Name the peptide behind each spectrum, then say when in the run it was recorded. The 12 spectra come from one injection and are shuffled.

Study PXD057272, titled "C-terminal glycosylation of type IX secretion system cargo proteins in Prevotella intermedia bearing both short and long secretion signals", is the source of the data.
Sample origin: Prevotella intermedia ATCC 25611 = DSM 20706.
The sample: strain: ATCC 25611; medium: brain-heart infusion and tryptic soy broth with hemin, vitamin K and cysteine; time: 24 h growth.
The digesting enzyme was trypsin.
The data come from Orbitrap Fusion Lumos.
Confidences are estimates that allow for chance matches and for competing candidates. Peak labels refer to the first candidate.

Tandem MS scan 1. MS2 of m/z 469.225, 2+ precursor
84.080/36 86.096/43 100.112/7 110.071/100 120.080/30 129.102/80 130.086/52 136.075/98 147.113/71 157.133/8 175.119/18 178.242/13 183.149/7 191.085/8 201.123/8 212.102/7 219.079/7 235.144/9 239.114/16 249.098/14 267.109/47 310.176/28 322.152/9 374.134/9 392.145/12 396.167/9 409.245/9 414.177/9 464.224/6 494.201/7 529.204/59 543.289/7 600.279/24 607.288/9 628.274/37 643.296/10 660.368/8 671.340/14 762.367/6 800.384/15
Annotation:
ion	m/z
Imm-H	110.071
Imm-Y	136.075
y(1)-H2O+	129.102
y(1)+	147.113
b(4)+	529.204
y(1)-NH3+	130.086
b(2)+	267.109
b(5)+	628.274
Imm-K-NH3	84.080
Imm-F	120.080
y(2)+	310.176
a(5)+	600.279
a(2)+	239.114
y(6)+	800.384
b(2)-H2O+	249.098
y(5)+	671.340
internal EFD	392.145
internal EFD-H2O	374.134
y(3)+	409.245
b(3)+	414.177
b(6)++	396.167
Hits:
* HEFDVYK, confident, 99%
Recorded at 24.4 min

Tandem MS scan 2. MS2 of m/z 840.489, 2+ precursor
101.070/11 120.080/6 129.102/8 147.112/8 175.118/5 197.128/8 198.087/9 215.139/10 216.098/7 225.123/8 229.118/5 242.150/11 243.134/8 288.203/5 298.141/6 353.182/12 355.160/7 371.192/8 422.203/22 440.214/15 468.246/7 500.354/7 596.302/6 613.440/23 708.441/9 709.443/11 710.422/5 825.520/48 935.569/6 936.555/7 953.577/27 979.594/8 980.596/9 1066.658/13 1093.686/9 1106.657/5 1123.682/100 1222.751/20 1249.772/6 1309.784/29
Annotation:
ion	m/z
y(10)+	1123.682
y(7)+	825.520
y(12)+	1309.784
y(8)+	953.577
y(5)+	613.440
y(11)+	1222.751
b(4)-H2O+	440.214
y(9)+	1066.658
b(3)-H2O+	353.182
internal LQ	242.150
Imm-Q	101.070
a(2)+	215.139
internal QS-H2O	198.087
b(3)+	371.192
b(2)-H2O+	225.123
b(2)+	243.134
y(4)+	500.354
y(8)-NH3+	936.555
internal QS	216.098
y(8)-H2O+	935.569
b(6)-H2O+	596.302
y(1)+	175.118
y(13)-H2O++	710.422
y(2)+	288.203
internal DI	229.118
y(10)-NH3+	1106.657
Hits:
* ELQSVGIQPDILVLR, confident, 99%
Recorded at 50.3 min

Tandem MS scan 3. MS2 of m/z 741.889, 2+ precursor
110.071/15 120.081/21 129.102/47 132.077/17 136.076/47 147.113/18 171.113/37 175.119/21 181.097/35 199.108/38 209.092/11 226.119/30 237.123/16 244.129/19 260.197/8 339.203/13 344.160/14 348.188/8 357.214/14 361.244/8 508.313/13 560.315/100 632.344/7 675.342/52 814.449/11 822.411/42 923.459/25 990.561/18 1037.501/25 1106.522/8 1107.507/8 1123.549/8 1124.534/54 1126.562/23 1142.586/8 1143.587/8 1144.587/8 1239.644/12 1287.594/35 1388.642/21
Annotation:
ion	m/z
y(1)-H2O+	129.102
b(2)-H2O+	226.119
y(10)+	1126.562
Imm-F	120.081
b(2)+	244.129
y(1)+	147.113
b(3)+	357.214
b(3)-H2O+	339.203
y(4)+	508.313
y(11)+	1239.644
y(3)+	361.244
y(2)+	260.197
Hits:
* DKLSDDTTVFTIK, confident, 99%
Recorded at 37.2 min

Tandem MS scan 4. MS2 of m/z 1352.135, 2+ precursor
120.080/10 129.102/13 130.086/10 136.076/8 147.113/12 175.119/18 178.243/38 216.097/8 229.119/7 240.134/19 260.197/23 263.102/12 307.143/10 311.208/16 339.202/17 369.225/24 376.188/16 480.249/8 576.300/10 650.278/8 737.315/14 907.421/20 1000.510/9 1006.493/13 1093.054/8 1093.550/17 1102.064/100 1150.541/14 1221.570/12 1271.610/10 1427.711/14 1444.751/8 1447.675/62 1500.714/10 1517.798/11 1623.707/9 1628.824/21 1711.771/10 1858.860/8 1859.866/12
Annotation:
ion	m/z
y(14)+	1447.675
y(8)+	907.421
internal PAA	240.134
b(10)+	1093.550
internal PAAV	339.202
b(3)+	376.188
y(11)+	1150.541
y(6)+	737.315
y(9)+	1006.493
y(1)-H2O+	129.102
y(12)+	1221.570
y(1)+	147.113
b(2)+	263.102
y(17)+ 13C	1859.866
y(16)+	1711.771
y(2)+	307.143
y(1)-NH3+	130.086
Imm-F	120.080
y(17)+	1858.860
Imm-Y	136.076
internal AGS	216.097
y(5)+	650.278
Hits:
* FDIMPAAVFTYPEAGSVGLSEDVC(+57.02)K, confident, 99%
Recorded at 57.1 min

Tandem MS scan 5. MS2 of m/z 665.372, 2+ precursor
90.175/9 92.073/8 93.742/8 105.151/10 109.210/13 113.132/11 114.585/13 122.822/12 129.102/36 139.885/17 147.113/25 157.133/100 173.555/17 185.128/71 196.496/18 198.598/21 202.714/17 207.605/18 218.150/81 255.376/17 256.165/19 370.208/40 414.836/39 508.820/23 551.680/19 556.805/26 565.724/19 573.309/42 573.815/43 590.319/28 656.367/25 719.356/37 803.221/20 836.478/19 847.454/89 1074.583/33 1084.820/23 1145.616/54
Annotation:
ion	m/z
a(2)+	157.133
y(7)+	847.454
y(2)+	218.150
b(2)+	185.128
y(10)+	1145.616
y(10)++ 13C	573.815
y(10)++	573.309
b(4)+	370.208
y(6)+	719.356
y(1)-H2O+	129.102
y(9)+	1074.583
y(5)+	590.319
b(10)++	556.805
precursor-H2O++	656.367
y(1)+	147.113
b(3)+	256.165
Hits:
* AIANIKEEKDAK, confident, 99%
Recorded at 19.1 min

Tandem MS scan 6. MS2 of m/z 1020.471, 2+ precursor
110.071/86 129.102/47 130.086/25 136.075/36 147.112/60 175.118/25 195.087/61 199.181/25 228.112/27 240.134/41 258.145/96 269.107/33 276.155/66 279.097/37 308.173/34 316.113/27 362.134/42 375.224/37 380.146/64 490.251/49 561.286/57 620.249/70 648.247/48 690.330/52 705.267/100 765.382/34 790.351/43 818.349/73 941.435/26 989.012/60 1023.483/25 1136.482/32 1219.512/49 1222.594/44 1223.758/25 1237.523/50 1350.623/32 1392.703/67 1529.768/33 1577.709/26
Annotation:
ion	m/z
b(6)+	705.267
y(2)-H2O+	258.145
Imm-H	110.071
b(7)+	818.349
a(5)+	620.249
y(13)+	1392.703
y(2)+	276.155
b(3)+	380.146
internal HG	195.087
y(1)+	147.112
y(5)+	561.286
y(6)+	690.330
b(11)+	1237.523
b(11)-H2O+	1219.512
y(4)+	490.251
b(5)+	648.247
y(1)-H2O+	129.102
y(11)+	1222.594
a(7)+	790.351
b(3)-H2O+	362.134
b(2)+	279.097
y(3)+	375.224
Imm-Y	136.075
y(14)++	765.382
internal HGI	308.173
internal MH	269.107
y(14)+	1529.768
b(10)+	1136.482
b(12)+	1350.623
internal EAD	316.113
y(1)-NH3+	130.086
Hits:
* YDTMHGIFNGTIEADVEK, confident, 99%
Recorded at 41.4 min

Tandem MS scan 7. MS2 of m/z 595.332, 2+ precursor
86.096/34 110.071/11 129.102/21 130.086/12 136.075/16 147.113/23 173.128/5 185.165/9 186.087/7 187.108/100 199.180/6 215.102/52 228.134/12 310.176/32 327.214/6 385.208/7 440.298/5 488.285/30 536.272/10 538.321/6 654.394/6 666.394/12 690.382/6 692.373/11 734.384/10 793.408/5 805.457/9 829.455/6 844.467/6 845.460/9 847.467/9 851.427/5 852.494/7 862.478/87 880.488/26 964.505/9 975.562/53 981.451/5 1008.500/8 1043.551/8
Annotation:
ion	m/z
a(2)+	187.108
y(7)+	862.478
y(8)+	975.562
b(2)+	215.102
Imm-L/I	86.096
y(2)+	310.176
y(8)++	488.285
b(8)+	880.488
y(1)+	147.113
y(1)-H2O+	129.102
Imm-Y	136.075
y(1)-NH3+	130.086
y(5)+	692.373
y(4)+	536.272
y(6)+	805.457
y(7)-NH3+	845.460
b(9)+	1043.551
a(8)+	852.494
b(4)+	385.208
internal GIR	327.214
y(7)-H2O+	844.467
b(6)+	654.394
internal IGIR	440.298
Hits:
* DVIGIRPEYK, confident, 99%
Recorded at 30.6 min

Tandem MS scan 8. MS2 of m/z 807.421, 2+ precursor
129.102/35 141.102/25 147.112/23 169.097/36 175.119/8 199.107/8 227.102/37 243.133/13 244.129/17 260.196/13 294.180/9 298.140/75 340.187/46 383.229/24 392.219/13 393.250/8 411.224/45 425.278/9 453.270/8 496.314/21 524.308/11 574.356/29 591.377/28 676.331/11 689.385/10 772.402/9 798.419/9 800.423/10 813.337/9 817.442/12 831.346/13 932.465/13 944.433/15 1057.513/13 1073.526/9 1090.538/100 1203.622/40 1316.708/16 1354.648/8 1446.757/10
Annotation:
ion	m/z
y(10)+	1090.538
b(3)+	298.140
internal PEL	340.187
b(4)+	411.224
y(11)+	1203.622
internal PE	227.102
b(2)+	169.097
y(1)-H2O+	129.102
y(5)+	574.356
a(2)+	141.102
a(4)+	383.229
y(1)+	147.112
a(5)+	496.314
y(12)+	1316.708
y(2)+	260.196
internal EL	243.133
y(8)+	932.465
y(7)+	817.442
b(5)+	524.308
y(6)+	689.385
precursor-H2O++	798.419
internal PE-CO	199.107
internal PELL	453.270
b(13)+	1354.648
Hits:
* APELLGTDQDGKEIK, confident, 99%
Recorded at 28.6 min

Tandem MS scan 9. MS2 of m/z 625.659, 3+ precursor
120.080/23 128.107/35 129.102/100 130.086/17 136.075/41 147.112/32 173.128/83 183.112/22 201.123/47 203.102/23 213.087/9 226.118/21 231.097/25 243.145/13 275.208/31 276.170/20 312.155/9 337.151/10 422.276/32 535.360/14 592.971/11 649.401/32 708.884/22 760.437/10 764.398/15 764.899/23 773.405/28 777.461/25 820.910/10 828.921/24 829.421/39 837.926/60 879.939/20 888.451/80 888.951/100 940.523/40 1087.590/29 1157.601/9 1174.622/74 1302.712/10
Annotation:
ion	m/z
y(14)++ 13C	888.951
y(1)-H2O+	129.102
a(2)+	173.128
y(14)++	888.451
y(9)+	1174.622
y(13)++	837.926
b(2)+	201.123
Imm-Y	136.075
y(7)+	940.523
y(13)-NH3++	829.421
y(5)+	649.401
y(1)+	147.112
y(3)+	422.276
y(2)+	275.208
y(8)+	1087.590
y(12)++	773.405
internal TE	231.097
y(6)+	777.461
y(13)-H2O++	828.921
Imm-F	120.080
internal TE-CO	203.102
y(12)-NH3++	764.899
y(11)++	708.884
b(2)-H2O+	183.112
y(14)-NH3++	879.939
internal FK	276.170
y(1)-NH3+	130.086
y(12)-H2O++	764.398
y(4)+	535.360
internal NK	243.145
y(6)-NH3+	760.437
y(10)+	1302.712
y(9)-NH3+	1157.601
internal TE-H2O	213.087
b(3)-H2O+	312.155
Hits:
* VTEENKSFYQNLFKK, confident, 99%
Recorded at 30.8 min

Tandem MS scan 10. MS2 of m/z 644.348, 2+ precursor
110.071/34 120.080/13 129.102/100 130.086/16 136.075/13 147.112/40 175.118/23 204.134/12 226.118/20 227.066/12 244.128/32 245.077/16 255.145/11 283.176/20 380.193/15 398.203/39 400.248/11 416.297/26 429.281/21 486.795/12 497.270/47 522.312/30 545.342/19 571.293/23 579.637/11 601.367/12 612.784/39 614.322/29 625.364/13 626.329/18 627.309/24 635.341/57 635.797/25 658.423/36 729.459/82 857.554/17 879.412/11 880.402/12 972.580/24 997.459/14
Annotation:
ion	m/z
y(1)-H2O+	129.102
y(6)+	729.459
precursor-H2O++	635.341
y(1)+	147.112
y(5)+	658.423
internal DK	244.128
y(9)++	522.312
y(3)+	416.297
y(8)+	972.580
b(10)++	571.293
y(7)++	429.281
y(4)+	545.342
y(7)+	857.554
y(1)-NH3+	130.086
b(2)+	245.077
b(2)-H2O+	227.066
y(8)++	486.795
Hits:
* EDADKAIEIRK, confident, 99%
Recorded at 20.9 min

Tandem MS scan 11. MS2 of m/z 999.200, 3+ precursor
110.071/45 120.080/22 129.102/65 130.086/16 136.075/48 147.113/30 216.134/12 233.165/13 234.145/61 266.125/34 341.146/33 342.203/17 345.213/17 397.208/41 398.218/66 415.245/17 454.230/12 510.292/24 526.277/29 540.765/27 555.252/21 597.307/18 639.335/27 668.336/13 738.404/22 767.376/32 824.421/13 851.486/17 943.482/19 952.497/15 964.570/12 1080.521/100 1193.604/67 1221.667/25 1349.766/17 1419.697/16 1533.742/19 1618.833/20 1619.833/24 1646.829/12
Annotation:
ion	m/z
b(9)+	1080.521
b(10)+	1193.604
b(3)+	398.218
y(1)-H2O+	129.102
y(2)+	234.145
Imm-Y	136.075
Imm-H	110.071
y(3)+	397.208
internal HQ	266.125
internal QPD	341.146
b(13)++	767.376
y(1)+	147.113
b(4)+	526.277
b(9)++	540.765
y(5)+	639.335
y(10)+	1221.667
a(14)+ 13C	1619.833
y(4)+	510.292
Imm-F	120.080
y(6)+	738.404
internal PDRAD	555.252
a(14)+	1618.833
b(13)+	1533.742
b(16)-H2O++	943.482
b(10)++	597.307
y(7)+	851.486
internal IVE	342.203
y(11)+	1349.766
y(1)-NH3+	130.086
b(12)+	1419.697
internal PDRADI	668.336
a(2)+	233.165
y(8)+	964.570
y(2)-H2O+	216.134
internal IPEN	454.230
b(14)+	1646.829
Hits:
* FLHQPDRADIPENIKEQLIVELYSK, confident, 99%
Recorded at 44.4 min

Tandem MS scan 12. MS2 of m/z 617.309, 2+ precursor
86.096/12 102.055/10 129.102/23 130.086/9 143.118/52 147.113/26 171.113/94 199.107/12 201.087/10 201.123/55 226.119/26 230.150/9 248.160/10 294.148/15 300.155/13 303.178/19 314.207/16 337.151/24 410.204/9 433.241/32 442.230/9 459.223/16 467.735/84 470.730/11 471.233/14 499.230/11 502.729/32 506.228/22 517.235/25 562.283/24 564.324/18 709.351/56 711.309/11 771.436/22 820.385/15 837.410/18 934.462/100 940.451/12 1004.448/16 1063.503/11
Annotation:
ion	m/z
y(8)+	934.462
b(2)+	171.113
y(8)++	467.735
y(6)+	709.351
a(2)+	143.118
y(4)+	433.241
y(1)+	147.113
internal PQ	226.119
y(5)+	562.283
y(1)-H2O+	129.102
y(7)+	837.410
y(8)-NH3++	459.223
y(7)-NH3+	820.385
b(3)+	300.155
y(9)+	1063.503
Imm-E	102.055
y(2)+	248.160
internal AE	201.087
y(1)-NH3+	130.086
y(7)-H2O++	410.204
y(2)-H2O+	230.150
Hits:
* VAEPQFEGQTK, confident, 99%
Recorded at 25.3 min